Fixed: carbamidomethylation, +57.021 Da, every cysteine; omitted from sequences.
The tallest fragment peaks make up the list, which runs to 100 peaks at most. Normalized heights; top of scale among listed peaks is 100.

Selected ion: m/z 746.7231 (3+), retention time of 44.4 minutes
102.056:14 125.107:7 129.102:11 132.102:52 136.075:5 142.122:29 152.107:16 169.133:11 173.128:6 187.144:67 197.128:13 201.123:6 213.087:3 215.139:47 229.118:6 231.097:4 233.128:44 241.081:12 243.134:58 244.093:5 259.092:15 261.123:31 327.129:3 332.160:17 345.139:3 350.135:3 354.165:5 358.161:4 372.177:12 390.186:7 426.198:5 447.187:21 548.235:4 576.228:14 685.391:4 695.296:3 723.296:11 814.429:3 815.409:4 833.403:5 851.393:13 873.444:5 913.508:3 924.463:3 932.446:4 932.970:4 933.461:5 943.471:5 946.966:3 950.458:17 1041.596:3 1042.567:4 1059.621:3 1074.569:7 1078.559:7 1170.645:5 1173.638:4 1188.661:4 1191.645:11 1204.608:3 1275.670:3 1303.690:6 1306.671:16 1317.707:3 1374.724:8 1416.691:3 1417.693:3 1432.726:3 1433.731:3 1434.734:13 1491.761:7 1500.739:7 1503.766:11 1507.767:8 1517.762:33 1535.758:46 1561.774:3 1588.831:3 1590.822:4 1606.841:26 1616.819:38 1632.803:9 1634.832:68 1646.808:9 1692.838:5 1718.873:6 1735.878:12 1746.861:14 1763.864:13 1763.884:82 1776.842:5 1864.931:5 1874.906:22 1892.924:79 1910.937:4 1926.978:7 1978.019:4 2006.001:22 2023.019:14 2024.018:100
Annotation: y(1) +L 132.102; y(3) +EE 390.186; y(9) 1074.569; y(10) +V 1173.638; y(15) 1763.884; y(16) +Y 1926.978; y(17) +P 2024.018; b(2) +LT 215.139; b(17) 1978.019; y(2)-H2O 243.134; y(3)-H2O 372.177; y(15)-NH3 1746.861; y(15)-H2O(2+) 873.444; y(17)-H2O 2006.001; b(2)-H2O 197.128; b(11)-NH3 1275.670; b(13)-NH3 1503.766; a(2) 187.144; DQT-H2O internal 327.129; PYA internal 332.160; DQT internal 345.139; YAD internal 350.135; VEE internal 358.161; PYAD internal 447.187; PYADE internal 576.228; PYADEF internal 723.296; immonium E 102.056; immonium Y 136.075
Best candidate: LTPYADEFKVKIDQTVEEL
Assignment confidence: 99%
Precursor mass error: +0.3 ppm
Matched intensity: 43%
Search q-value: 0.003
Protein match: Apolipoprotein A-IV (APOA4, P06727)
Location: 201-219
Protein's organism: Homo sapiens
Stretches of unproven order: L1-T2, A5-K9, K11-V16

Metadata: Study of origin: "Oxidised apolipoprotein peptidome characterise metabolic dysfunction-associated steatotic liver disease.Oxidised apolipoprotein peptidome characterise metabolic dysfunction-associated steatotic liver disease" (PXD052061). The sample under study is from Homo sapiens. Sample conditions: material: serum. Enzyme: none (no digestion step). Instrument: Q Exactive.